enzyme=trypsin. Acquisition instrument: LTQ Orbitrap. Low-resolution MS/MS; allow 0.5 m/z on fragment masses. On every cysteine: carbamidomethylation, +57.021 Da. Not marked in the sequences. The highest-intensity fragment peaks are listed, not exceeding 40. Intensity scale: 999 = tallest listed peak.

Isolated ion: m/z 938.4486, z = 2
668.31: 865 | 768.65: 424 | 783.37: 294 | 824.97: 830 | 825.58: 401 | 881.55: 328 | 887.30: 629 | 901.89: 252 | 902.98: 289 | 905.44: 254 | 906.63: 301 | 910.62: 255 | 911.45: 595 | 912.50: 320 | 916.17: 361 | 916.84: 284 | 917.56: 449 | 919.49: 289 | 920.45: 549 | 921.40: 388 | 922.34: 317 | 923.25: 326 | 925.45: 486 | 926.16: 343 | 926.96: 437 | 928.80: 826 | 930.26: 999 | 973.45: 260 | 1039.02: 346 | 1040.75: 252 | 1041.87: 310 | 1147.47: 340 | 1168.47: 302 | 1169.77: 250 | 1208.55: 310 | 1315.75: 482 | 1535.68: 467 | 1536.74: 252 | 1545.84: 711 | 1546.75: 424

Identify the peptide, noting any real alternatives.
NIIGYFEQKDSENYR
Assignment confidence: 99%

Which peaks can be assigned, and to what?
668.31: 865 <y5+> | 768.65: 424 <y12++> | 783.37: 294 <y6+> | 824.97: 830 <y13++> | 825.58: 401 <none> | 881.55: 328 <y14++> | 887.30: 629 <none> | 901.89: 252 <none> | 902.98: 289 <none> | 905.44: 254 <none> | 906.63: 301 <none> | 910.62: 255 <none> | 911.45: 595 <y7+> | 912.50: 320 <y7+ iso1> | 916.17: 361 <none> | 916.84: 284 <none> | 917.56: 449 <none> | 919.49: 289 <none> | 920.45: 549 <none> | 921.40: 388 <none> | 922.34: 317 <none> | 923.25: 326 <none> | 925.45: 486 <none> | 926.16: 343 <none> | 926.96: 437 <none> | 928.80: 826 <none> | 930.26: 999 <none> | 973.45: 260 <none> | 1039.02: 346 <none> | 1040.75: 252 <none> | 1041.87: 310 <none> | 1147.47: 340 <none> | 1168.47: 302 <y9+> | 1169.77: 250 <none> | 1208.55: 310 <b10+> | 1315.75: 482 <y10+> | 1535.68: 467 <y12+> | 1536.74: 252 <y12+ iso1> | 1545.84: 711 <none> | 1546.75: 424 <none>

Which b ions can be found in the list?
b10.

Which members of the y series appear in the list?
y5, y6, y7, y9, y10, y12, y13 and y14.

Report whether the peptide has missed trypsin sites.
Missed sites: 1, after K9.

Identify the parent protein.
Endoplasmic reticulum resident protein 44 (Erp44, Q9D1Q6), residues 162 to 176.